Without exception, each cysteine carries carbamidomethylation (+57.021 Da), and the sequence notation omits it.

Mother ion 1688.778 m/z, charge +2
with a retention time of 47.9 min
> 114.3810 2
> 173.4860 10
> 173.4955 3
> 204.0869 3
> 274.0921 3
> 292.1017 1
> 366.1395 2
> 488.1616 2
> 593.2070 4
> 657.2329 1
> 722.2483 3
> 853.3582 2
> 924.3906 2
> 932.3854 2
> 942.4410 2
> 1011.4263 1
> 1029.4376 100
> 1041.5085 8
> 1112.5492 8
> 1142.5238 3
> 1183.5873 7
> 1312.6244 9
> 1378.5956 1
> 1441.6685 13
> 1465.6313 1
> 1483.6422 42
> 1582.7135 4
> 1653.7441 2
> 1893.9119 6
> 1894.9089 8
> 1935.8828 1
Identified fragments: 593.2070: y6; 722.2483: y7; 932.3854: y9; 1029.4376: y10; 1142.5238: y11; 1483.6422: y14; 1582.7135: y15; 1653.7441: y16; 1935.8828: y19; 942.4410: b9; 1041.5085: b10; 1112.5492: b11; 1183.5873: b12; 1312.6244: b13; 1441.6685: b14; 1893.9119: b19; 1011.4263: y10-H2O; 1465.6313: y14-H2O; 1894.9089: b19 iso1
Top candidate: LGLGIDEDEVAAEEPNAAVPDEIPPLEGDEDAS - 0.90
Mods: none | Molecular formula: C143H222N34O60 | Cleavages seen: 14 of 32 | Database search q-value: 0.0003 | Protein's organism: Homo sapiens | Observed mass: 3375.541 Da | Peptide ends: one end was not made by the enzyme | Stretches of unproven order: L1-E9, P15-A17, P20-E22, P25-L26, G28-S33

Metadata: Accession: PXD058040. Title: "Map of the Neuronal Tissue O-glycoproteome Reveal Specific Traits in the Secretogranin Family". Source species: Homo sapiens. Experimental condition: strain: SH-SY5Y; material: conditioned culture medium (secretome); genotype: wild type; medium: serum-free RPMI. Proteins were digested with trypsin. Instrument used: Orbitrap Fusion. Fragmentation used: HCD.